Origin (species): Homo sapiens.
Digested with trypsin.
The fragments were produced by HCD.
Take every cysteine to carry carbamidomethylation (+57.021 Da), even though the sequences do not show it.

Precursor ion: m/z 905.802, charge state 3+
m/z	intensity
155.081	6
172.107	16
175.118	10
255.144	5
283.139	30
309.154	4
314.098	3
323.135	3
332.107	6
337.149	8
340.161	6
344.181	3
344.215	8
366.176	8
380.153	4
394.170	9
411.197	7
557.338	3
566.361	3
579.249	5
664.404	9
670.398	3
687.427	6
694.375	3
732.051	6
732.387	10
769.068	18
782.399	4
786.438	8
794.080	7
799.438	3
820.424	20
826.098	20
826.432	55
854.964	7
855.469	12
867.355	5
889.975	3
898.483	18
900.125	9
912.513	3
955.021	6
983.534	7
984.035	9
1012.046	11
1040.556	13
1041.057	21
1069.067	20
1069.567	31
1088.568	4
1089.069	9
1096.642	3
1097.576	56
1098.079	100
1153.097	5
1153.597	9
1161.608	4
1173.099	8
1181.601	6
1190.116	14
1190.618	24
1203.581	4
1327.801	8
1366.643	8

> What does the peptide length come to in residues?
A total of 28 residues.

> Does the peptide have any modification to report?
Yes. Mods: cyclisation to pyroglutamate on the N-terminus.

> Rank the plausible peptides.
[Gln->pyro-Glu]-QGAPGQGGGGGLSHEDTLALLEGLVSRR, 99%

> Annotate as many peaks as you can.
175.118 = y1 +R | 687.427 = y6 | 344.215 = y6^2+ | 557.338 = y10^2+ | 1327.801 = y12 +TL | 664.404 = y12^2+ | 786.438 = y14^2+ +ED | 854.964 = y15^2+ +H | 898.483 = y16^2+ +S | 955.021 = y17^2+ +L | 983.534 = y18^2+ +G | 1012.046 = y19^2+ +G | 1040.556 = y20^2+ +G | 1069.067 = y21^2+ +G | 1097.576 = y22^2+ +G | 1161.608 = y23^2+ +Q | 1190.116 = y24^2+ +G | 826.098 = y25^3+ +P | 337.149 = b4 | 394.170 = b5 +G | 579.249 = b7 +QG | 670.398 = y6-NH3 | 799.438 = y7-NH3 | 1096.642 = y10-NH3 | 889.975 = y16-NH3^2+ | 1088.568 = y22-H2O^2+ | 1089.069 = y22-NH3^2+ | 1153.097 = y23-NH3^2+ | 1181.601 = y24-NH3^2+ | 309.154 = a4 | 366.176 = a5 | 900.125 = precursor-NH3^3+ | 283.139 = int(PGQ) | 340.161 = int(PGQG) | 826.432 = y25^3+ M+1 | 855.469 = y15^2+ M+1 | 984.035 = y18^2+ M+1 | 1041.057 = y20^2+ M+1 | 1069.567 = y21^2+ M+1 | 1098.079 = y22^2+ M+1 | 1153.597 = y23-NH3^2+ M+1 | 1190.618 = y24^2+ M+1